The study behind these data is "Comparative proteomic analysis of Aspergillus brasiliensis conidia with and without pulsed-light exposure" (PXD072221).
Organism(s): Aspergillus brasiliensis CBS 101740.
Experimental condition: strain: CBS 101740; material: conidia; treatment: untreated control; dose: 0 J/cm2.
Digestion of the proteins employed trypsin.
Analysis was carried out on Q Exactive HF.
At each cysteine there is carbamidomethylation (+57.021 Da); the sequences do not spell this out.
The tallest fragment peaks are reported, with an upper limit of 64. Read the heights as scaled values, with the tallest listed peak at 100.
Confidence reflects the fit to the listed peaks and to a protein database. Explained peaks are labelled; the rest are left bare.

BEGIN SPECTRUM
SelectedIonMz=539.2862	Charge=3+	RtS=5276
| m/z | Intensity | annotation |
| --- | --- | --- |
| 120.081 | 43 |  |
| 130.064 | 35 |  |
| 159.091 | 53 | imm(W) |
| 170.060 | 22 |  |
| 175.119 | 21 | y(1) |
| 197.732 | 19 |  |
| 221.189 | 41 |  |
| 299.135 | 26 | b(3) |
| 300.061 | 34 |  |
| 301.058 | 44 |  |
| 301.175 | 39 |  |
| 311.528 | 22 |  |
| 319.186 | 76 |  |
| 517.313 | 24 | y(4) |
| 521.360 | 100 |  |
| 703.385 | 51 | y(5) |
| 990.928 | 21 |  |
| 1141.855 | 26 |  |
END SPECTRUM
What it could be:
1) (+42.01)-AANVSSDLIWQLTR | 90%
Elemental formula: C71H114N20O23; Share of listed intensity explained: 25%; Backbone bonds with an ion: 4 of 13; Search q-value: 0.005; Species: Aspergillus brasiliensis; Measured neutral mass: 1614.837 Da; Stretches of unproven order: A1-N3, V4-I9, Q11-T13